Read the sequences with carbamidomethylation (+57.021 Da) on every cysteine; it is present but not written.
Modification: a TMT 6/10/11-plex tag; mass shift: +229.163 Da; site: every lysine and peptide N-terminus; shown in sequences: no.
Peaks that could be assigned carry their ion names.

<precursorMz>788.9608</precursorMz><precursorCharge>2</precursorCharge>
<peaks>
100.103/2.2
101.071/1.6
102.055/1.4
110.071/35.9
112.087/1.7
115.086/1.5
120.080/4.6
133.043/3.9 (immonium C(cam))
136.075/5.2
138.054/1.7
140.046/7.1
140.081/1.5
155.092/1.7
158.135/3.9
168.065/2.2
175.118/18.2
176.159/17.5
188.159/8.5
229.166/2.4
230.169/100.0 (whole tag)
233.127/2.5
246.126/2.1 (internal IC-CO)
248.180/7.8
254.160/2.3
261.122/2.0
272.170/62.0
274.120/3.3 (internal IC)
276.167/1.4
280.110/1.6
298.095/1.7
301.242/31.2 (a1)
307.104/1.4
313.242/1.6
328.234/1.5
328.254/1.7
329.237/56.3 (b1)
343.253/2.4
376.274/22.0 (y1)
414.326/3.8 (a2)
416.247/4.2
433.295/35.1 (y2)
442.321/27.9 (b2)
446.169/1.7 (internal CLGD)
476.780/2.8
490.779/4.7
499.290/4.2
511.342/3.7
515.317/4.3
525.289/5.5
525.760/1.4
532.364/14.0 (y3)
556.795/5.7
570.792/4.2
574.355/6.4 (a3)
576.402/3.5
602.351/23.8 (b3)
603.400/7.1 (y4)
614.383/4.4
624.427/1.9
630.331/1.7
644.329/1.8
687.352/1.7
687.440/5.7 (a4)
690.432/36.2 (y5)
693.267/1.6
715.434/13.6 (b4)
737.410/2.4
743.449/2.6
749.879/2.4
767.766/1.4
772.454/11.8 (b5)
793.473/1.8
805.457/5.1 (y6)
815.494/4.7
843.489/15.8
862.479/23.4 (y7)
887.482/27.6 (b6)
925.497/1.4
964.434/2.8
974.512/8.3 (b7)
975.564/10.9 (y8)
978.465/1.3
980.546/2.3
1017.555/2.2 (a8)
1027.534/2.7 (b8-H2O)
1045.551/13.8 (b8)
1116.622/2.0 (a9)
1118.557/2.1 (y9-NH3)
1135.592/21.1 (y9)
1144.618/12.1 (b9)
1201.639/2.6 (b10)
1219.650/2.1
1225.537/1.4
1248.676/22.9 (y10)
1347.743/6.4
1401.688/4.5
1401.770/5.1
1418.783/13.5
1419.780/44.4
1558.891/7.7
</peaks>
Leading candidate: VICLGDSAVGK, confident
Modified residues: only the fixed ones; Chemical formula: C63[13C]8H123N15[15N]2O20S; Calculated mass: 1575.9060 Da; Mass error: +0.7 ppm; Matched intensity: 59%; Protein: Rab-like protein 2A (NEMVEDRAFT_v1g163982, A7RXW7); Position in protein: 27-37; Taxon: Nematostella vectensis; Residues the ladder does not order: none

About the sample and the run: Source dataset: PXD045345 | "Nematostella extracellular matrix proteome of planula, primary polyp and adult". The sample was obtained from Nematostella vectensis. Conditions of this sample: material: decellularized mesoglea (extracellular matrix). The peptides result from digestion with trypsin. Analysis was carried out on Q Exactive.